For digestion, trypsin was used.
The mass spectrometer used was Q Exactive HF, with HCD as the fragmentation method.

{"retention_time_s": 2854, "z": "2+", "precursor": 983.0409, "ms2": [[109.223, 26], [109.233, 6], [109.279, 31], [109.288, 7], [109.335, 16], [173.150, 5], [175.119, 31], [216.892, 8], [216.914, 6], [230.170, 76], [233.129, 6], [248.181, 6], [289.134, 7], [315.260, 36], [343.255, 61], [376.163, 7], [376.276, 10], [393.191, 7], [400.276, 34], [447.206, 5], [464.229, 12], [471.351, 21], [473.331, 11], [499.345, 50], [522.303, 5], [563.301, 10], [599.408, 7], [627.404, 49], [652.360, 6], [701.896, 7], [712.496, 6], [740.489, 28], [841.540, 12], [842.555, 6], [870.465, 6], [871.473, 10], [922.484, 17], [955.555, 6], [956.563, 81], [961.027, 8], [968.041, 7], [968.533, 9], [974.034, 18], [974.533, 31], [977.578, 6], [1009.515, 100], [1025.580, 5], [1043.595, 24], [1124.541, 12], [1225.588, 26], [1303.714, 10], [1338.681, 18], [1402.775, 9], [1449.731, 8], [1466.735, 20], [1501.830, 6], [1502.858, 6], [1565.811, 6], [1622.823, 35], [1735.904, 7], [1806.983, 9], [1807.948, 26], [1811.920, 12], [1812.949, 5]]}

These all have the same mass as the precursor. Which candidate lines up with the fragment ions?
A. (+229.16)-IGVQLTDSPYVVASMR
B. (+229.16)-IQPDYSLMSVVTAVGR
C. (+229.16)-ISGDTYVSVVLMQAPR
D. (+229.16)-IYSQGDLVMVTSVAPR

The answer is A. Number of matched b and y ions: 22 for A, 3 for B, 3 for C and 3 for D.

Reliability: almost certain
Fragment annotation: 1009.515 [y9]; 956.563 [b7]; 230.170 [intact tag]; 343.255 [b1]; 499.345 [b3]; 627.404 [b4]; 315.260 [a1]; 1622.823 [y15]; 400.276 [b2]; 175.119 [y1]; 974.533 [parent-NH3++]; 740.489 [b5]; 1225.588 [y11]; 1043.595 [b8]; 471.351 [a3]; 1466.735 [y13]; 1338.681 [y12]; 974.034 [parent-H2O++]; 922.484 [y8]; 1124.541 [y10]; 464.229 [y4]; 841.540 [b6]; 1303.714 [b10]; 563.301 [y5]; 1402.775 [b11]; 376.163 [y3-NH3]; 289.134 [y2-NH3]; 393.191 [y3]; 599.408 [a4]; 712.496 [a5]; 1565.811 [y14]; 447.206 [y4-NH3]; 1025.580 [b8-H2O]